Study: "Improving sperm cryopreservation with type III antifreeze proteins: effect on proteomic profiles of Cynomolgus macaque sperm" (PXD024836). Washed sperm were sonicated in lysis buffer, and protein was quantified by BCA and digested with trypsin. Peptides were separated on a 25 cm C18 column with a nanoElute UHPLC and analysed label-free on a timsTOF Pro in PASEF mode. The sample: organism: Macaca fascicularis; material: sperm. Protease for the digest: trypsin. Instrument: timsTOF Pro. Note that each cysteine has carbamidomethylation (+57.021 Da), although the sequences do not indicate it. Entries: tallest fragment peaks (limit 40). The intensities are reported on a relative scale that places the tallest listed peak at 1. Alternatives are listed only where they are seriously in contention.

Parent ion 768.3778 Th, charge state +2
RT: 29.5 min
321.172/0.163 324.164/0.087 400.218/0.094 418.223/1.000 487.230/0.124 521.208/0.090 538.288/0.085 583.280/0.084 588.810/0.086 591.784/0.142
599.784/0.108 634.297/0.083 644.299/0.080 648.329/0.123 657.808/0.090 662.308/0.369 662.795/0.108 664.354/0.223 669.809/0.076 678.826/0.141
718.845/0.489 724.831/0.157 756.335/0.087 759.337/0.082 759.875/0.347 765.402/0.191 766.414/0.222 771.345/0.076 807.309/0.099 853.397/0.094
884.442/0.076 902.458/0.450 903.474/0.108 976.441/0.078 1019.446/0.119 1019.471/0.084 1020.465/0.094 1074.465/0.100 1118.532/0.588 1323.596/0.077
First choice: VLCNFHTFVPSSK
Assignment confidence: 0.99
Modifications: only the fixed ones
Precursor mass error: -12.5 ppm
Explained intensity: 66%
Bonds covered: 9 of 12
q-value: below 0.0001
Matched peaks:
m/z 418.223: y_4+
m/z 1118.532: b_9+
m/z 718.845: y_12++
m/z 902.458: y_8+
m/z 662.308: y_11++
m/z 759.875: precursor-NH3++
m/z 664.354: y_6+
m/z 765.402: y_7+
m/z 321.172: y_3+
m/z 487.230: b_4+
m/z 599.784: b_10-NH3++
m/z 400.218: y_4-H2O+
m/z 324.164: y_6-NH3++
m/z 1019.471: b_8+
m/z 634.297: b_5+
m/z 1323.596: y_11+
m/z 884.442: y_8-H2O+
m/z 771.345: b_6+